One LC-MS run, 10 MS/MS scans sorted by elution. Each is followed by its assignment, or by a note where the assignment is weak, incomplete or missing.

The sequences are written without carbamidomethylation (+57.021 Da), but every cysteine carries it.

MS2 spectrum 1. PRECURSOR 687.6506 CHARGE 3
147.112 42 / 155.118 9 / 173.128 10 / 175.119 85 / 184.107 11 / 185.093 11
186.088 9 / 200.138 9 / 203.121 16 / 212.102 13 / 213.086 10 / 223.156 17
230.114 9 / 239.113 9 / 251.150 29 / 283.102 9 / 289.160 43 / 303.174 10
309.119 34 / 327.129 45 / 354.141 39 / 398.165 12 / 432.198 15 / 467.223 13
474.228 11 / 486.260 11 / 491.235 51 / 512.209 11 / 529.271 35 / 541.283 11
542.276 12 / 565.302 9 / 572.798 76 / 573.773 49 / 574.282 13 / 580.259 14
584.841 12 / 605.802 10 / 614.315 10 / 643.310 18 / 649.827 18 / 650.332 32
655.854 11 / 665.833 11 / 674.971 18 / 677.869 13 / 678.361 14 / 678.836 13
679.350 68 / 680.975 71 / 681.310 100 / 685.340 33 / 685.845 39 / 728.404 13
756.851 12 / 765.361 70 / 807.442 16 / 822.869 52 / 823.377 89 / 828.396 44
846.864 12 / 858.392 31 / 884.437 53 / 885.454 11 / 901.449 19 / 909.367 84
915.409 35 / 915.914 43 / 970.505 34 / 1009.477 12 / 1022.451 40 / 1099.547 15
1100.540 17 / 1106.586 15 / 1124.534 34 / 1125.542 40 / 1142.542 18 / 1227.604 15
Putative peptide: QTNADCAAQEYKNFKDR at M+2 (prob. 99%)
Bond coverage: 13 of 16; Taxon: Nasonia vitripennis
Labelled peaks: 175.119 [y1+] | 212.102 [b2-H2O+] | 213.086 [b2-NH3+] | 230.114 [b2+] | 327.129 [b3-NH3+] | 398.165 [b4-NH3+] | 512.209 [b5-H2O+] | 541.283 [y8-H2O++] | 565.302 [y4+] | 605.802 [y9-NH3++] | 614.315 [y9++] | 649.827 [y10++] | 650.332 [y10++ isotope] | 679.350 [y5+] | 680.975 [precursor-H2O+++] | 681.310 [precursor-NH3+++] | 685.340 [y11++] | 685.845 [y11++ isotope] | 756.851 [y12-NH3++] | 765.361 [y12++] | 807.442 [y6+] | 822.869 [y13++] | 823.377 [y13++ isotope] | 858.392 [y14++] | 915.409 [y15++] | 915.914 [y15++ isotope] | 970.505 [y7+] | 1099.547 [y8+] | 1227.604 [y9+]

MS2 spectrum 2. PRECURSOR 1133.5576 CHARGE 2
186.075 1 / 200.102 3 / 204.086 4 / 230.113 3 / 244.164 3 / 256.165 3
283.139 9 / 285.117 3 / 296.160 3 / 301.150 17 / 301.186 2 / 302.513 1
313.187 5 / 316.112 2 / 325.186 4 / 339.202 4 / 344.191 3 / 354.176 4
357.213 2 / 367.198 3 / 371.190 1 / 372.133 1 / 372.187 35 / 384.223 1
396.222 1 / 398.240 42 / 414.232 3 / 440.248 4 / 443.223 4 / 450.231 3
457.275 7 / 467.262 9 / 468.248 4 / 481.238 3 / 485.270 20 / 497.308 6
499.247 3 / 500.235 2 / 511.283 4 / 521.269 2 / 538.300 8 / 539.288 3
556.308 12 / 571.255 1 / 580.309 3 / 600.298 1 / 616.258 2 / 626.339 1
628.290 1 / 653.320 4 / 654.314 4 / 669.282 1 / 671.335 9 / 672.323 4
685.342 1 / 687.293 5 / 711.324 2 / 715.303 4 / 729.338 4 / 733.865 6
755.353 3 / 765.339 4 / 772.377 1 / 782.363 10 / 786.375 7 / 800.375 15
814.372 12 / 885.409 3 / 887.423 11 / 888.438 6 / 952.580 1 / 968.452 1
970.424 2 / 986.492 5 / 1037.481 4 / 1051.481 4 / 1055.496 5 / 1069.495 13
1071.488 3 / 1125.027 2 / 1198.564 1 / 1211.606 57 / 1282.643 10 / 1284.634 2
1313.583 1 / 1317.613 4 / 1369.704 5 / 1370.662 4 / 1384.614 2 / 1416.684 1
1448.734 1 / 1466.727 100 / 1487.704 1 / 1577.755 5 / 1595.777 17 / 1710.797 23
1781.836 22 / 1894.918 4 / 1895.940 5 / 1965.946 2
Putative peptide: ATQALADEPSAPQVTCEVPGPK (prob. 99%)
Error: +2.6 ppm; Bond coverage: 16 of 21; Taxon: Nasonia vitripennis
Labelled peaks: 200.102 [int QA] | 230.113 [int TQ] | 244.164 [y2+] | 256.165 [int ALA] | 283.139 [b3-H2O+] | 301.150 [b3+] | 301.186 [y3+] | 313.187 [int QAL] | 316.112 [int ADE] | 325.186 [int PQV] | 344.191 [a4+] | 354.176 [b4-H2O+] | 371.190 [int ALAD] | 372.187 [b4+] | 384.223 [int QALA] | 396.222 [int APQV] | 398.240 [y4+] | 414.232 [int TQAL] | 457.275 [a5+] | 467.262 [b5-H2O+] | 468.248 [b5-NH3+] | 481.238 [int PSAPQ] | 485.270 [b5+] | 497.308 [y5+] | 538.300 [b6-H2O+] | 539.288 [b6-NH3+] | 556.308 [b6+] | 580.309 [int PSAPQV] | 653.320 [b7-H2O+] | 654.314 [b7-NH3+] | 671.335 [b7+] | 685.342 [y13++] | 715.303 [int PQVTCE] | 733.865 [y14++] | 772.377 [a8+] | 782.363 [b8-H2O+] | 786.375 [y7+] | 800.375 [b8+] | 887.423 [y8+] | 986.492 [y9+] | 1037.481 [b11-H2O+] | 1055.496 [b11+] | 1125.027 [precursor-NH3++] | 1211.606 [y11+] | 1282.643 [y12+] | 1448.734 [y14-H2O+] | 1466.727 [y14+] | 1577.755 [y15-H2O+] | 1595.777 [y15+] | 1710.797 [y16+] | 1781.836 [y17+] | 1894.918 [y18+]

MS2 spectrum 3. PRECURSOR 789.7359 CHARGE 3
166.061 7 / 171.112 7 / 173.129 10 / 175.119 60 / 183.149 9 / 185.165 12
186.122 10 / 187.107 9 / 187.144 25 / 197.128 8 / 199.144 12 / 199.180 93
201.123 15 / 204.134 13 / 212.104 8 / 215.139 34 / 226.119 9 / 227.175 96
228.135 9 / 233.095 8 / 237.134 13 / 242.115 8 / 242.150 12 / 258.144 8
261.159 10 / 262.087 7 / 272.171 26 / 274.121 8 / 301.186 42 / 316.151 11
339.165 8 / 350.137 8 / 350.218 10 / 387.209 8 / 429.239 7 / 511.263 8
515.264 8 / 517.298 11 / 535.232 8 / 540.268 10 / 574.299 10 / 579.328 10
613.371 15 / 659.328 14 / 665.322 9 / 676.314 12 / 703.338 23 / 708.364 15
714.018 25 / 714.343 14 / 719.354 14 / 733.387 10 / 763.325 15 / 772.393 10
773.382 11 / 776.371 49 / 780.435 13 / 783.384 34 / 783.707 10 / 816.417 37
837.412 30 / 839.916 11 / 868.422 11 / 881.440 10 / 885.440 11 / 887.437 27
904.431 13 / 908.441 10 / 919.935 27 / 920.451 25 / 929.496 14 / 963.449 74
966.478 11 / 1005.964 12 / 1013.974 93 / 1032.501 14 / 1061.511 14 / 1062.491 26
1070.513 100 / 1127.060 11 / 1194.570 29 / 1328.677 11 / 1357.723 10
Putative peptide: LLLTSCIENKDELEEKFER at M+1 (prob. 99%)
Bond coverage: 14 of 18
Labelled peaks: 175.119 [y1+] | 187.144 [int LT-CO] | 197.128 [int LT-H2O] | 199.180 [a2+] | 215.139 [int LT] | 226.119 [y3++] | 227.175 [b2+] | 258.144 [int EK] | 274.121 [int CI] | 540.268 [y8++] | 579.328 [y4+] | 676.314 [y16+++] | 708.364 [y5+] | 714.018 [y17+++] | 783.384 [y12++] | 837.412 [y6+] | 839.916 [y13++] | 885.440 [b15-H2O++] | 919.935 [y14++] | 963.449 [y15++] | 1013.974 [y16++] | 1061.511 [y8-H2O+] | 1062.491 [y8-NH3+] | 1070.513 [y17++] | 1127.060 [y18++] | 1194.570 [y9+]

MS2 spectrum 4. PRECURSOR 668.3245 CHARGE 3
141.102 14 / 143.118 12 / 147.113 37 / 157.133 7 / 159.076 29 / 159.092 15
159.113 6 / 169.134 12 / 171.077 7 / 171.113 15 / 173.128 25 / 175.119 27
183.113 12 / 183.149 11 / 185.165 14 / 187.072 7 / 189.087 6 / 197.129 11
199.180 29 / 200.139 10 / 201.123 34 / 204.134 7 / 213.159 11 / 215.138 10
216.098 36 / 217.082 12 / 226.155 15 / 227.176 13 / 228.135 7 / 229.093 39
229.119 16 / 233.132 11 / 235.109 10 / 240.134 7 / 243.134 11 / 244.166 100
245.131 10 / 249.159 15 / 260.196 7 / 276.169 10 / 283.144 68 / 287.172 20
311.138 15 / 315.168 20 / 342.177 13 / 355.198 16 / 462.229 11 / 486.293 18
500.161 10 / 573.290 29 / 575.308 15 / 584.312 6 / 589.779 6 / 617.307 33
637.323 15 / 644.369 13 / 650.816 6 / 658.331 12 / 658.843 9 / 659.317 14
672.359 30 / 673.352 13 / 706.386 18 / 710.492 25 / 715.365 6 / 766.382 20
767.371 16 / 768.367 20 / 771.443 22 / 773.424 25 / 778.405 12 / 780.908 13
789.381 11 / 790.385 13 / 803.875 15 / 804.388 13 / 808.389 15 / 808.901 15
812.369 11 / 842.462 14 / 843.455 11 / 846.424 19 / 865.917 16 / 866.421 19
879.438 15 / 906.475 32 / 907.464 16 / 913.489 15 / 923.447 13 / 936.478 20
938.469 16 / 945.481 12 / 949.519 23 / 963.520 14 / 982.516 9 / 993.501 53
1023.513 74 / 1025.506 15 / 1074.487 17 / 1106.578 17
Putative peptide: SAIDWFDGKEFKGCTIK at M+1 (prob. 75%)
Labelled peaks: 147.113 [y1+] | 159.076 [b2+] | 159.092 [Imm-W] | 244.166 [a3+] | 260.196 [y2+] | 575.308 [y10-H2O++] | 584.312 [y10++] | 706.386 [y6+] | 715.365 [y12++] | 808.389 [y13++] | 812.369 [b14-H2O++] | 865.917 [y14++] | 866.421 [y14++ isotope] | 982.516 [y8+]

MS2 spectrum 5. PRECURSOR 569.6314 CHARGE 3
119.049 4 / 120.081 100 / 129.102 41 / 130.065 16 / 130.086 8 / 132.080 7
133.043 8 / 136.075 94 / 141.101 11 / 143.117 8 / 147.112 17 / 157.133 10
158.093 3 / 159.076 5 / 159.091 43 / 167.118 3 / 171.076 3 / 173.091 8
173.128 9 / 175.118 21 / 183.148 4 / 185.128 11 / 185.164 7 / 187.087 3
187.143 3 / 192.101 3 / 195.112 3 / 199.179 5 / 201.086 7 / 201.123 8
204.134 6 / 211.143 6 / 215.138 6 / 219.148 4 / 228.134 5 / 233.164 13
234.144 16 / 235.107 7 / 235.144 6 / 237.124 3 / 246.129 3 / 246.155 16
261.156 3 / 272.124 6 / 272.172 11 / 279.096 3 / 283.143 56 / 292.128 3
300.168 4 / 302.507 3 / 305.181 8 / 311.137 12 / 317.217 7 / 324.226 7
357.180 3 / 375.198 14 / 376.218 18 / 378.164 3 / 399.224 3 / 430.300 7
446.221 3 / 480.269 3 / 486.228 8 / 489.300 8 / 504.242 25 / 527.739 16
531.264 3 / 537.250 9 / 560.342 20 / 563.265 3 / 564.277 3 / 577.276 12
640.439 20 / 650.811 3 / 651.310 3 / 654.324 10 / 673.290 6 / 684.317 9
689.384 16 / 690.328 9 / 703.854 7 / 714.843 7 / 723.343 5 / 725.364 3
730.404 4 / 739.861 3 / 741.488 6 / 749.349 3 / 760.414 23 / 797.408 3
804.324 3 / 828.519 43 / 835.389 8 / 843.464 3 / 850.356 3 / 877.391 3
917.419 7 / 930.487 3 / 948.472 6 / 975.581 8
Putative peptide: not identified

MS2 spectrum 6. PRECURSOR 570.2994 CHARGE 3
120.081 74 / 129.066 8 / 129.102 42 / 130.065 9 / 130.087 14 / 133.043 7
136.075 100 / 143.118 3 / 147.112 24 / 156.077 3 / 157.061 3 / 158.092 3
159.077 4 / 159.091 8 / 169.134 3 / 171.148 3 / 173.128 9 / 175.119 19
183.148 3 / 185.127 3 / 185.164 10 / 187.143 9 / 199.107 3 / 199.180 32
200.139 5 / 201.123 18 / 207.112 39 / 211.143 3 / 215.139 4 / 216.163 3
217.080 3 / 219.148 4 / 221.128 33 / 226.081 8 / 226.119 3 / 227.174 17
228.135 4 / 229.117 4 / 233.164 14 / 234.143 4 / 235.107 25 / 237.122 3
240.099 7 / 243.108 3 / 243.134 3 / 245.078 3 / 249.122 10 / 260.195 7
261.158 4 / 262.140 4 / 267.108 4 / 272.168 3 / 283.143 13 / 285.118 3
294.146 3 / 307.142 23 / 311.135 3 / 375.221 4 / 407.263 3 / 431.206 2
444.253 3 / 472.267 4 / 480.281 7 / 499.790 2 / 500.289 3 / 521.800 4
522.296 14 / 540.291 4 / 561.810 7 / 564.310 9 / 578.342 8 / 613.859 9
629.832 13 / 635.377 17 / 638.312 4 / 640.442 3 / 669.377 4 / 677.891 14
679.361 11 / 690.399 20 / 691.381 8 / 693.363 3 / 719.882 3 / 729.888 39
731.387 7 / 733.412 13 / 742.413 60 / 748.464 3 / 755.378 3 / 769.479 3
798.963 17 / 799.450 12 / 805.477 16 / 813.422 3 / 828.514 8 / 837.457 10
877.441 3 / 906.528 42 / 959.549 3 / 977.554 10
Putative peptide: TFTVMEILTERNPR at M+2 (prob. 80%)
Labelled peaks: 120.081 [Imm-F] | 158.092 [y1-NH3+] | 175.119 [y1+] | 221.128 [a2+] | 249.122 [b2+] | 272.168 [y2+] | 499.790 [y8++] | 500.289 [y8++ isotope] | 564.310 [y9++] | 629.832 [y10++] | 679.361 [y11++] | 729.888 [y12++] | 755.378 [y6-NH3+]

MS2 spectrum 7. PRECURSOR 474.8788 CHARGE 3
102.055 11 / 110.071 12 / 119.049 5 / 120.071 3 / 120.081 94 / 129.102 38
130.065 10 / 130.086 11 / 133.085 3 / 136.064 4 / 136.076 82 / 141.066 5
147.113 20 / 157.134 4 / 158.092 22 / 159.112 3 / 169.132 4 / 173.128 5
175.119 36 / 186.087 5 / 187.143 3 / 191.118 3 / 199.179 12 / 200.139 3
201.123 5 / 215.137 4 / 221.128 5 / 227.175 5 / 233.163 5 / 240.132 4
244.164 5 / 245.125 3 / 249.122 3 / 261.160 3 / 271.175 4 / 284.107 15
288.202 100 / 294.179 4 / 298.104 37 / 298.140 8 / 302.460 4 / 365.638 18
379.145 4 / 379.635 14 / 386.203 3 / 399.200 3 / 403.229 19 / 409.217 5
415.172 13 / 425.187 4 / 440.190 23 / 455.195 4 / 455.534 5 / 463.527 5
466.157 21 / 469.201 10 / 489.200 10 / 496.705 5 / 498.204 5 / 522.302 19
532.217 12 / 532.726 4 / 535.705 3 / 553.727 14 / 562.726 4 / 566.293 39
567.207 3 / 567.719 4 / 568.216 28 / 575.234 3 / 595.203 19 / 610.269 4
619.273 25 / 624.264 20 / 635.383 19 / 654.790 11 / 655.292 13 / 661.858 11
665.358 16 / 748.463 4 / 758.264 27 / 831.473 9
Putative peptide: NALEEYVYDLR + a calcium ion in place of two protons (+37.947 Da) (site open) (prob. 90%)
Labelled peaks: 102.055 [Imm-E] | 136.076 [Imm-Y] | 158.092 [a2+] | 175.119 [y1+] | 186.087 [b2+] | 271.175 [a3+] | 288.202 [y2+] | 386.203 [y3-NH3+] | 403.229 [y3+] | 469.201 [precursor-NH3+++] | 489.200 [y7-H2O++] | 498.204 [y7++] | 553.727 [y8-H2O++] | 562.726 [y8++] | 566.293 [y4+] | 567.207 [a5+] | 595.203 [b5+] | 610.269 [y9-H2O++] | 619.273 [y9++] | 654.790 [y10++] | 655.292 [y10++ isotope] | 665.358 [y5+] | 758.264 [b6+]

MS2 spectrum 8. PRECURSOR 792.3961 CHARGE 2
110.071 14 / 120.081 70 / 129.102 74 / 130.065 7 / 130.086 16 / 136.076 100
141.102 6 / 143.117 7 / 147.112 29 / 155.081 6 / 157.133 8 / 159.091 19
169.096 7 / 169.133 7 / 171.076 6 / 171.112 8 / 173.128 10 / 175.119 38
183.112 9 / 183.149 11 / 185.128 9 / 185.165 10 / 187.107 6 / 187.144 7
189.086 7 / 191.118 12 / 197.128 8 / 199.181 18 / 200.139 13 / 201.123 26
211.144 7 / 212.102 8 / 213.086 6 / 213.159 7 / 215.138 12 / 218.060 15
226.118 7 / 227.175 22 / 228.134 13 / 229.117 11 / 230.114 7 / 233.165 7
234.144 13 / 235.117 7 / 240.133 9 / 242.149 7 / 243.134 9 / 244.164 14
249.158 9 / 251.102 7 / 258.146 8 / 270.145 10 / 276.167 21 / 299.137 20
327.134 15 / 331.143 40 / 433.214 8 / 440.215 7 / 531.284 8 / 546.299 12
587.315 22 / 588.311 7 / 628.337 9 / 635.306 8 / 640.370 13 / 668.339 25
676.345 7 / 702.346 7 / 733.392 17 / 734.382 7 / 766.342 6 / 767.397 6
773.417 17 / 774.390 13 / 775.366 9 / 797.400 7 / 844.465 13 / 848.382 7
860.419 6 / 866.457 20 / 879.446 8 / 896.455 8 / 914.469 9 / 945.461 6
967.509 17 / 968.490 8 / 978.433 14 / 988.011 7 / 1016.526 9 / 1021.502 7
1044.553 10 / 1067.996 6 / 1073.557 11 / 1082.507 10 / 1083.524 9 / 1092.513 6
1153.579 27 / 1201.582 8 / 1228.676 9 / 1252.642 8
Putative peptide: CGLVWTPNFVAYR at M+1 (prob. 99%)
Bond coverage: 6 of 12
Labelled peaks: 120.081 [Imm-F] | 136.076 [Imm-Y] | 159.091 [Imm-W] | 175.119 [y1+] | 218.060 [b2+] | 331.143 [b3+] | 866.457 [y7+] | 967.509 [y8+] | 1153.579 [y9+] | 1252.642 [y10+]

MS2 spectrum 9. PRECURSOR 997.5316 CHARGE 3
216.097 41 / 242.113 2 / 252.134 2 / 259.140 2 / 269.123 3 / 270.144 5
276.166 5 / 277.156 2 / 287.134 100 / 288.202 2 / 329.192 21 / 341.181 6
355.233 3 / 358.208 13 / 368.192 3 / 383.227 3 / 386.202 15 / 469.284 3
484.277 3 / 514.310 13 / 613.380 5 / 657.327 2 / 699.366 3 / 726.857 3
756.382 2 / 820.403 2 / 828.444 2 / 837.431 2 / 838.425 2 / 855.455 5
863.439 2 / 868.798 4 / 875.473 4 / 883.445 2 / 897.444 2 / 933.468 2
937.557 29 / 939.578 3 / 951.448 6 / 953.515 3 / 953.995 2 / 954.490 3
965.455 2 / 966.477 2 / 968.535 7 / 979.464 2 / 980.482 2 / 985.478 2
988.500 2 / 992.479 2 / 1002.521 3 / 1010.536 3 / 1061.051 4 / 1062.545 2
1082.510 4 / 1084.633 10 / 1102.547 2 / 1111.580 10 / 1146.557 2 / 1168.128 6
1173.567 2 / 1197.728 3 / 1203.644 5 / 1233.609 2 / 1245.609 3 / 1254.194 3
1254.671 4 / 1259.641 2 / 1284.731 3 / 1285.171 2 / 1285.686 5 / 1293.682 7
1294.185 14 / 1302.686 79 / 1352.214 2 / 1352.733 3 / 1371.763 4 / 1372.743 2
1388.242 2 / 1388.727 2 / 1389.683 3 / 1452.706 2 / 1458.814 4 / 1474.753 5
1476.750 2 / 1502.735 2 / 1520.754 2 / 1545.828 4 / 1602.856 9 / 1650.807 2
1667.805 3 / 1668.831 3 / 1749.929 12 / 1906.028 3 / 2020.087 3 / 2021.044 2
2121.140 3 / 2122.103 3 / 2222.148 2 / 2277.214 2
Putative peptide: TNAVPTALTTNGVFGSSSSLFPNLVGKPGR at M+1 (prob. 99%)
Bond coverage: 21 of 29
Labelled peaks: 216.097 [b2+] | 252.134 [int PTA-H2O] | 259.140 [a3+] | 269.123 [b3-H2O+] | 270.144 [int PTA] | 287.134 [b3+] | 329.192 [y3+] | 358.208 [a4+] | 368.192 [b4-H2O+] | 383.227 [int PTAL] | 386.202 [b4+] | 469.284 [y9++] | 484.277 [int PTALT] | 514.310 [y5+] | 613.380 [y6+] | 875.473 [y17++] | 937.557 [y9+] | 953.515 [y19++] | 1010.536 [y20++] | 1061.051 [y21++] | 1084.633 [y10+] | 1111.580 [y22++] | 1168.128 [y23++] | 1197.728 [y11+] | 1203.644 [y24++] | 1284.731 [y12+] | 1293.682 [y26-H2O++] | 1294.185 [y26-NH3++] | 1302.686 [y26++] | 1352.214 [y27++] | 1371.763 [y13+] | 1458.814 [y14+] | 1545.828 [y15+] | 1602.856 [y16+] | 1749.929 [y17+] | 1906.028 [y19+] | 2020.087 [y20+] | 2121.140 [y21+] | 2222.148 [y22+]

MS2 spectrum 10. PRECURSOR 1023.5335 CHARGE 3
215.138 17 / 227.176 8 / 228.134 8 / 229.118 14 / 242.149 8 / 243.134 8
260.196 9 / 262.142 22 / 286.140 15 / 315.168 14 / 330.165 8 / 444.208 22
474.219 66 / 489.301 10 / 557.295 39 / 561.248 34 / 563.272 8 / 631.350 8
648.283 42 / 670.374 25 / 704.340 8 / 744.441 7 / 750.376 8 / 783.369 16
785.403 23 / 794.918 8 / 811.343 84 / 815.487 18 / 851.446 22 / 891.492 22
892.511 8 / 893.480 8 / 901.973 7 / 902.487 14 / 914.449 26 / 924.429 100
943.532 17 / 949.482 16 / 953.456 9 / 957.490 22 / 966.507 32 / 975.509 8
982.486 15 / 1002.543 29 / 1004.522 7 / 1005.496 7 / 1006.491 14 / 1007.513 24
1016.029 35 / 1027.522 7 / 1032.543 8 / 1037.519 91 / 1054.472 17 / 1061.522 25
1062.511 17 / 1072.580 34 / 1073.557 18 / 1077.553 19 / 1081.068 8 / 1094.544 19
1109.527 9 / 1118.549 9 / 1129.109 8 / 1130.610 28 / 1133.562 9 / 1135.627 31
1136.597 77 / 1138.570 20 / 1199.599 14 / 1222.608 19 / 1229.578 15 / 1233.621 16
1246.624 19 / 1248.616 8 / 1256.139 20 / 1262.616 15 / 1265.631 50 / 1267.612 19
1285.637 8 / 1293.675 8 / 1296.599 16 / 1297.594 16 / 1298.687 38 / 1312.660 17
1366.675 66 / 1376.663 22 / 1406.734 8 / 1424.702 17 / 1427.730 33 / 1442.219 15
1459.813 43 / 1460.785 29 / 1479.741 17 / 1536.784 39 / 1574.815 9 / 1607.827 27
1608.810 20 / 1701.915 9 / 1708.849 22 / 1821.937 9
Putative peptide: GKEEILDEFGKLTAGLTEVIIYSSPDDK at M+1 (prob. 99%)
Bond coverage: 23 of 27
Labelled peaks: 215.138 [int LT] | 227.176 [int IL] | 229.118 [int LD] | 242.149 [int AGL] | 243.134 [int EI] | 262.142 [y2+] | 315.168 [b3+] | 330.165 [int TEV] | 444.208 [b4+] | 474.219 [y4+] | 557.295 [b5+] | 561.248 [y5+] | 648.283 [y6+] | 670.374 [b6+] | 785.403 [b7+] | 794.918 [b15++] | 811.343 [y7+] | 851.446 [b16++] | 893.480 [b17-NH3++] | 901.973 [b17++] | 902.487 [y17-H2O++] | 914.449 [b8+] | 924.429 [y8+] | 957.490 [b18-H2O++] | 966.507 [b18++] | 975.509 [y18++] | 1007.513 [b19-NH3++] | 1016.029 [b19++] | 1037.519 [y9+] | 1061.522 [b9+] | 1072.580 [b20++] | 1077.553 [y20++] | 1118.549 [b10+] | 1129.109 [b21++] | 1133.562 [y21-NH3++] | 1136.597 [y10+] | 1199.599 [y22++] | 1246.624 [b11+] | 1248.616 [y11-NH3+] | 1256.139 [y23++] | 1265.631 [y11+] | 1366.675 [y12+] | 1460.785 [b13+] | 1479.741 [y13+] | 1536.784 [y14+] | 1607.827 [y15+] | 1701.915 [b16+] | 1708.849 [y16+] | 1821.937 [y17+]

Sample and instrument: The sample was sourced from Nasonia vitripennis. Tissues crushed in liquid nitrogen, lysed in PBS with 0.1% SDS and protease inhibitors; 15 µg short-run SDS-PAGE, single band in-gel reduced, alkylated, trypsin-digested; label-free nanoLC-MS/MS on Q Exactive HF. The enzyme used for digestion was trypsin. MS used: Q Exactive HF.